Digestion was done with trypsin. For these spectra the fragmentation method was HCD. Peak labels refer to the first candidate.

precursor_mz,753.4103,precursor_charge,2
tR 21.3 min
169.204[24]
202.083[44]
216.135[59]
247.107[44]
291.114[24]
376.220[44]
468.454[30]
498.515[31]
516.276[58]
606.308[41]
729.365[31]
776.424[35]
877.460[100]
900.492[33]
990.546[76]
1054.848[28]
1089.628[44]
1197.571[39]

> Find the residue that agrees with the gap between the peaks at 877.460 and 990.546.
Spacing 113.086 -> leucine or isoleucine (L/I), residue mass 113.084.

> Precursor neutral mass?
Neutral mass: 1504.806 Da; formula: (m/z − 1.00728) × 2.

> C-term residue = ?
Lysine (K)

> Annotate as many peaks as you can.
202.083: b2 | 216.135: internal SK | 376.220: y3 | 516.276: b5 | 606.308: y5 | 776.424: y7 | 877.460: y8 | 990.546: y9 | 1089.628: y10

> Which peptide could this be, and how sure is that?
SNSKVITGLTETQK, secure, 99%

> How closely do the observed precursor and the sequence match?
Since the calculated m/z is 753.4121, the error works out to -2.4 ppm.

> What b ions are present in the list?
b2 and b5.

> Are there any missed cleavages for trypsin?
Total missed: 1 (after K4).